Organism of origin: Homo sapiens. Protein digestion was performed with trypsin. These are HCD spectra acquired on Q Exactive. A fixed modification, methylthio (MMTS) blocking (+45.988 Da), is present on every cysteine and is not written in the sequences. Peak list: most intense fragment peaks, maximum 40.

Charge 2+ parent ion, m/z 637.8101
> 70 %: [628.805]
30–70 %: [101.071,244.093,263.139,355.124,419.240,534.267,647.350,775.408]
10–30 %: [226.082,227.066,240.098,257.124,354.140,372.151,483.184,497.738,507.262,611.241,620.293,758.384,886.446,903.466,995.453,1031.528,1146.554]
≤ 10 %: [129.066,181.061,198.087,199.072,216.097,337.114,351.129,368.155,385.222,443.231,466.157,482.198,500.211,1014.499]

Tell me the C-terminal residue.
Phenylalanine [F].

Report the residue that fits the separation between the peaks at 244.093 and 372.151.
Delta = 128.058; match: glutamine (Q) (residue mass 128.059).

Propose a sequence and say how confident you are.
QDQQQLDRPF (confident)

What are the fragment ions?
263.14 [y2], 419.24 [y3], 534.27 [y4], 647.35 [y5], 775.41 [y6], 903.47 [y7], 1031.53 [y8], 1146.55 [y9], 244.09 [b2], 372.15 [b3], 500.21 [b4], 758.38 [y6-NH3], 886.45 [y7-NH3], 443.23 [y7-H2O++], 1014.50 [y8-NH3], 507.26 [y8-H2O++], 226.08 [b2-H2O], 227.07 [b2-NH3], 354.14 [b3-H2O], 355.12 [b3-NH3], 482.20 [b4-H2O], 483.18 [b4-NH3], 611.24 [b5-NH3], 995.45 [b8-NH3], 497.74 [b8-H2O++], 101.07 [a1], 216.10 [a2], 628.81 [prec-H2O++], 257.12 [int QQ], 385.22 [int LDR]